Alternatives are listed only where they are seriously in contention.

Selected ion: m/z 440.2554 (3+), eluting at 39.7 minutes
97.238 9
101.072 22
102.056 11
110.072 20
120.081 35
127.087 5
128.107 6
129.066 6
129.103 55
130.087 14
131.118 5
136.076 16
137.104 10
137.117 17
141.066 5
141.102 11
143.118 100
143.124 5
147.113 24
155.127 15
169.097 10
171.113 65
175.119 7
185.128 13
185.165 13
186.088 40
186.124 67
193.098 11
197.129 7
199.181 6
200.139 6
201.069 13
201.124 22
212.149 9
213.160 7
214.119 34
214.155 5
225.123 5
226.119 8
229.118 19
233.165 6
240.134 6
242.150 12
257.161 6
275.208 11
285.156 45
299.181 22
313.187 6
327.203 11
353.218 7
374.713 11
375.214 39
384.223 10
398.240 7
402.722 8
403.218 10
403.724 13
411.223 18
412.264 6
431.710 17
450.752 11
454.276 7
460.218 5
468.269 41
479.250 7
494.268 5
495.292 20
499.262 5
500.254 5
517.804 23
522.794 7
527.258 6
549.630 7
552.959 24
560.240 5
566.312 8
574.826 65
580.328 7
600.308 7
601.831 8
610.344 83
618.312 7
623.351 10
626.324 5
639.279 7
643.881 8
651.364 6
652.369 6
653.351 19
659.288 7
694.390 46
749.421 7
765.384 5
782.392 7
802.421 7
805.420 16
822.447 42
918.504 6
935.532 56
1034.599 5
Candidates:
#1 VANVLQAQGYKK, 99%
PTMs: none
Mass error: +2.9 ppm
Backbone bonds with an ion: 10 of 11
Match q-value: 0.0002
Measured neutral mass: 1317.744 Da
Matched peaks: Imm-Q 101.072 | y1-H2O+ 129.103 | y1-NH3+ 130.087 | Imm-Y 136.076 | a2+ 143.118 | y1+ 147.113 | b2+ 171.113 | int VL-CO 185.165 | int AN 186.088 | int NV-CO 186.124 | int VL 213.160 | int NV 214.119 | int LQ-CO 214.155 | int LQ 242.150 | a3+ 257.161 | y2+ 275.208 | b3+ 285.156 | int LQA 313.187 | int NVL 327.203 | b4+ 384.223 | int ANVL 398.240 | y7-NH3++ 403.218 | y8++ 468.269 | y4+ 495.292 | y9++ 517.804 | y10-NH3++ 566.312 | y10++ 574.826 | y11-NH3++ 601.831 | y11++ 610.344 | y5+ 623.351 | y6+ 694.390 | y7-NH3+ 805.420 | y7+ 822.447 | y8-NH3+ 918.504 | y8+ 935.532 | y9+ 1034.599

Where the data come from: The sample material stems from Drosophila melanogaster. The sample: strain: S2R+; material: cells; silac mix: Hakai knockdown (heavy) vs lacZ control knockdown (light), forward. The protease here was trypsin. Instrument = Q Exactive Plus; fragmentation = HCD.